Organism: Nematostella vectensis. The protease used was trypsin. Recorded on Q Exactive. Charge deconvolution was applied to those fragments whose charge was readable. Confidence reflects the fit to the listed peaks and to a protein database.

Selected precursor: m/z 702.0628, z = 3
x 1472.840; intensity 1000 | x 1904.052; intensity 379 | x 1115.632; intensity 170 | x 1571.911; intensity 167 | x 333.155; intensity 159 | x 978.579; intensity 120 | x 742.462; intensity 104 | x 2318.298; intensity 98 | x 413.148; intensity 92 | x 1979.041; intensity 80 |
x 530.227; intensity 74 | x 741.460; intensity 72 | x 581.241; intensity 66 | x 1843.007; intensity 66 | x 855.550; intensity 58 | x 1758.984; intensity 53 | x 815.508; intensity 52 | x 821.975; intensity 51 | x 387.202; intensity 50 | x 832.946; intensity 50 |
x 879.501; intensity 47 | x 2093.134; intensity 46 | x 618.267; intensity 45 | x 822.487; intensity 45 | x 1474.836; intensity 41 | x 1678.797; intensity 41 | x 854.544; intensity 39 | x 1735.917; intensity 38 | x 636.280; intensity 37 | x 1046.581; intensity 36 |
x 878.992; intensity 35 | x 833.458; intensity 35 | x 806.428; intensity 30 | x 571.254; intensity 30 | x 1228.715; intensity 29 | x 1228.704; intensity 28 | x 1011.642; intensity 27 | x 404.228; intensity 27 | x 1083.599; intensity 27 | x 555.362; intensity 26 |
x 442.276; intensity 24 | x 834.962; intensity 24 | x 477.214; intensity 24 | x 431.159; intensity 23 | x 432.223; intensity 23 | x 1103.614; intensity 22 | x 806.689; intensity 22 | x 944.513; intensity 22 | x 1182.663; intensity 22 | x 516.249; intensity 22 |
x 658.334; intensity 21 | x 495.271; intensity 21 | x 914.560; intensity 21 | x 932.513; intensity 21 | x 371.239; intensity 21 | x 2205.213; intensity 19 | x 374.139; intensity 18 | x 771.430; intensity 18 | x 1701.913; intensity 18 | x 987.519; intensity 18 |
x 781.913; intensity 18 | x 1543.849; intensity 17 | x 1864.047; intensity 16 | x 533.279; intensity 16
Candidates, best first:
1) TVFNAVPFLHYIFLAVPR, 99%
Modifications: none
Theoretical neutral mass: 2103.1670 Da
Backbone bonds with an ion: 12 of 17
Protein match: Cilia- and flagella-associated protein 61 N-terminal domain-containing protein (NEMVEDRAFT_v1g245069, A7SG85)
Order not shown by the fragments: T1-V2, P7-F8, I12-F13, V16-R18
Peak annotations: y12 = 1472.840, y16 = 1904.052, y9 = 1115.632, y13 = 1571.911, internal-FNA = 333.155, y8 = 978.579, y7 = 815.508, y14++ = 821.975, y15++ isotope = 879.501, y15++ = 878.992, y10 = 1228.715, y5 = 555.362, y4 = 442.276, internal-VFNA = 432.223, b5-NH3 = 516.249, internal-PFLHY = 658.334, internal-PFLH = 495.271, y3 = 371.239